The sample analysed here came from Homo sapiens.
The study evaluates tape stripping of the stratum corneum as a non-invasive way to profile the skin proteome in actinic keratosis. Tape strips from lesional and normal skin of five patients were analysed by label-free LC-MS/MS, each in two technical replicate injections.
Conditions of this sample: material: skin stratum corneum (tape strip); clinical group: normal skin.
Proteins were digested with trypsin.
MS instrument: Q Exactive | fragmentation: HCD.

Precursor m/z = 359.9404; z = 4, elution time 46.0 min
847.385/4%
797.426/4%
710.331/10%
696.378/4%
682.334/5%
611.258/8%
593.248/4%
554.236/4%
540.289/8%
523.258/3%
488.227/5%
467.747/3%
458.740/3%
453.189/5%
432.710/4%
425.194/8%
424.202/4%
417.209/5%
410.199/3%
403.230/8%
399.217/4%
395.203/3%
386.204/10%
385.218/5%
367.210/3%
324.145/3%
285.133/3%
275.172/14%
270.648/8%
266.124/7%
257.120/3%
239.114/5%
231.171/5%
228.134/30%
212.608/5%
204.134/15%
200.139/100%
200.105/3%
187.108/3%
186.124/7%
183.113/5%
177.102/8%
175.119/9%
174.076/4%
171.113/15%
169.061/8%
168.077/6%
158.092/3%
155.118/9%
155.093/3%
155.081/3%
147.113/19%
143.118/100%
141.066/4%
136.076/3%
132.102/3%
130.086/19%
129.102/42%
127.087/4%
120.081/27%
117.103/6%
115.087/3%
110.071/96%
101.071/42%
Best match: AVQGFHTGVHQAGK
Reliability: 99%
Other possibilities: none found
Theoretical neutral mass: 1435.7320 Da; Precursor error: +0.3 ppm; Explained intensity: 79%; Cleavages seen: 9 of 13; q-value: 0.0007; Protein's organism: Homo sapiens; Precursor neutral mass: 1435.732 Da; Order not shown by the fragments: A1-V2, Q3-F5, G8-V9
What each peak is: {"imm(Q)": 101.071, "imm(H)": 110.071, "imm(F)": 120.081, "y1-H2O": 129.102, "y1-NH3": 130.086, "a2": 143.118, "y1": 147.113, "b2": 171.113, "y2-H2O": 186.124, "y2-NH3": 187.108, "int QA": 200.105, "int VQ-CO": 200.139, "y2": 204.134, "int VQ": 228.134, "int HT": 239.114, "int HQ": 266.124, "y5^2": 270.648, "y3": 275.172, "int FH": 285.133, "y4-H2O": 385.218, "y4-NH3": 386.204, "int HTGV": 395.203, "y8^2": 399.217, "y4": 403.230, "y9-H2O^2": 458.740, "y9^2": 467.747, "y5-NH3": 523.258, "y5": 540.289, "y7": 696.378, "y8": 797.426}